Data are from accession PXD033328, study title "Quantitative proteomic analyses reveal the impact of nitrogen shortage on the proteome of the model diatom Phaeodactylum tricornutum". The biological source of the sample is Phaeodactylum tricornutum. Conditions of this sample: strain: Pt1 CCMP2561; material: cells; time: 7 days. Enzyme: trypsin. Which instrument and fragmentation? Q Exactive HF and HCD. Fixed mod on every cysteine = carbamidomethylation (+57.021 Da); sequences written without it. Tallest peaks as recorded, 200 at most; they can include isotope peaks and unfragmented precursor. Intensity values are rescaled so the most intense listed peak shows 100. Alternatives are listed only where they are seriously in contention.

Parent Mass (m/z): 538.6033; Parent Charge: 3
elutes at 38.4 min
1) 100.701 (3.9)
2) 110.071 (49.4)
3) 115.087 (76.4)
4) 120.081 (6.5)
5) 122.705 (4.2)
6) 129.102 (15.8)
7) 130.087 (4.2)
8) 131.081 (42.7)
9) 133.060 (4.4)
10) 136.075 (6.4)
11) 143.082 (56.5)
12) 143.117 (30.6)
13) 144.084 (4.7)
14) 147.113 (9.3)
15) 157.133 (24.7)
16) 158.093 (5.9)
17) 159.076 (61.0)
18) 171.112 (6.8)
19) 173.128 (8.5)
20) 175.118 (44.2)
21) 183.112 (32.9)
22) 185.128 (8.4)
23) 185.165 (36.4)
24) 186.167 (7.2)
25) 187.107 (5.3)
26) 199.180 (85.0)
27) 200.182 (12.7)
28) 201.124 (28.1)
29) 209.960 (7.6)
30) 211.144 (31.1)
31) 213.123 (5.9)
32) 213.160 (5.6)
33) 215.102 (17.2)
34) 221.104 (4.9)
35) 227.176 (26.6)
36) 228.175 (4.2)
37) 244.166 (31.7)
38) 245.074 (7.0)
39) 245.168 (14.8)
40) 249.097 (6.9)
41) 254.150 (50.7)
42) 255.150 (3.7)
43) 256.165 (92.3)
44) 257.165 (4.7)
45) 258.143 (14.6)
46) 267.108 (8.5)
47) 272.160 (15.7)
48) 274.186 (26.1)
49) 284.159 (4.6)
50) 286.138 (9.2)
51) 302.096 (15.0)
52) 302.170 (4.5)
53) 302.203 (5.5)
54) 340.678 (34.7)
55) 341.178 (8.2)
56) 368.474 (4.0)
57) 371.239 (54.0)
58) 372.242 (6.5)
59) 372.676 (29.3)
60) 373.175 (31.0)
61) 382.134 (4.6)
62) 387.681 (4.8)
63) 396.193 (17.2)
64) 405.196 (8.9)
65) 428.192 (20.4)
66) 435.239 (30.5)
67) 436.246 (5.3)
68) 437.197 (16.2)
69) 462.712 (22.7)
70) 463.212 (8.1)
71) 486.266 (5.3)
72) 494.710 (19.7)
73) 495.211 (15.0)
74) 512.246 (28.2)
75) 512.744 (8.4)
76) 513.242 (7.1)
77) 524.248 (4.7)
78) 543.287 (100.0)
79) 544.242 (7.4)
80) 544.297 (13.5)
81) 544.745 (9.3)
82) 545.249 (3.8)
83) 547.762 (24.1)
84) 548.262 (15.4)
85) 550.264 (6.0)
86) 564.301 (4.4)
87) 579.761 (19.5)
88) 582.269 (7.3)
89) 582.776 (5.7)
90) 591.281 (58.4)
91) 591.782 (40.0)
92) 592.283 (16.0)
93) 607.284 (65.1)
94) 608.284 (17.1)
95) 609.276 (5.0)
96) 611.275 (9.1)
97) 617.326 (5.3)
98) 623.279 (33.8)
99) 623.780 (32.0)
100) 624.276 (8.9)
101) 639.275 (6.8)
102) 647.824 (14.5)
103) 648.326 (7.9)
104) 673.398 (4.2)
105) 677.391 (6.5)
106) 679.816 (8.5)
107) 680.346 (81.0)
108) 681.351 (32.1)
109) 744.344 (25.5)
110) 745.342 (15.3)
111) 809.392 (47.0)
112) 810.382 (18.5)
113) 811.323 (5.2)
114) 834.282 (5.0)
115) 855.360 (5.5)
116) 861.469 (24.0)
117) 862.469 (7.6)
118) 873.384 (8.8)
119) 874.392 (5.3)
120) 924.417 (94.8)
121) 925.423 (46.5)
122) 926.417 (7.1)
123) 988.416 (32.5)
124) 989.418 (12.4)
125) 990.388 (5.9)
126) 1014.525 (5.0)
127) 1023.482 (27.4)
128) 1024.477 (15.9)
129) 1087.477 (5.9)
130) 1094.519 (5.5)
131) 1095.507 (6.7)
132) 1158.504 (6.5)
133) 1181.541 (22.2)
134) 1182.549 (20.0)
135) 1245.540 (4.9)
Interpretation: AAIISAVDEHGDLM[Oxidation]R [0.99]
Mods: oxidation on M14; Chemical formula: C67H112N20O24S; Theoretical neutral mass: 1612.7879 Da; Precursor error: +0.1 ppm; Bonds covered: 12 of 14; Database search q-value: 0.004; Protein match: GLNA, glutamine synthase (GLNA, B7G6Q6); Position in protein: 385-399; Organism: Phaeodactylum tricornutum; Observed mass: 1612.788 Da; Cleavage: one end was not made by the enzyme; Residues whose order the peaks leave open: L13-M14
Peak annotations:
imm. H	110.071
a2	115.087
b2	143.082
b2 isotope	144.084
y1-NH3	158.093
y1	175.118
int ISA-H2O	254.150
b3	256.165
int SAV	258.143
int ISA	272.160
int AVD	286.138
y6-CH4SO++	340.678
y6-CH4SO++ isotope	341.178
y3-CH4SO	371.239
y3-CH4SO isotope	372.242
y6++	372.676
int DEH	382.134
y7-CH4SO++	405.196
y7-H2O++	428.192
y3	435.239
y3 isotope	436.246
y7++	437.197
y8-CH4SO++	462.712
y8-CH4SO++ isotope	463.212
y4-CH4SO	486.266
y8++	494.710
y8++ isotope	495.211
y9-CH4SO++	512.246
y9-CH4SO++ isotope	512.744
y9-CH4SO++ 2nd isotope	513.242
y5-CH4SO	543.287
y9++	544.242
y9++ isotope	544.745
y9++ 2nd isotope	545.249
y10-CH4SO++	547.762
y10-CH4SO++ isotope	548.262
y4	550.264
y10++	579.761
y11-CH4SO++	591.281
y11-CH4SO++ isotope	591.782
y11-CH4SO++ 2nd isotope	592.283
y5	607.284
y5 isotope	608.284
y11++	623.279
y11++ isotope	623.780
y11++ 2nd isotope	624.276
y12-CH4SO++	647.824
y12-CH4SO++ isotope	648.326
y12++	679.816
y6-CH4SO	680.346
y6-CH4SO isotope	681.351
y6	744.344
y6 isotope	745.342
y7-CH4SO	809.392
y7	873.384
y7 isotope	874.392
y8-CH4SO	924.417
y8-CH4SO isotope	925.423
y8	988.416
y8 isotope	989.418
y9-CH4SO	1023.482
y9-CH4SO isotope	1024.477
y9	1087.477
y10-CH4SO	1094.519
y10	1158.504
y11	1245.540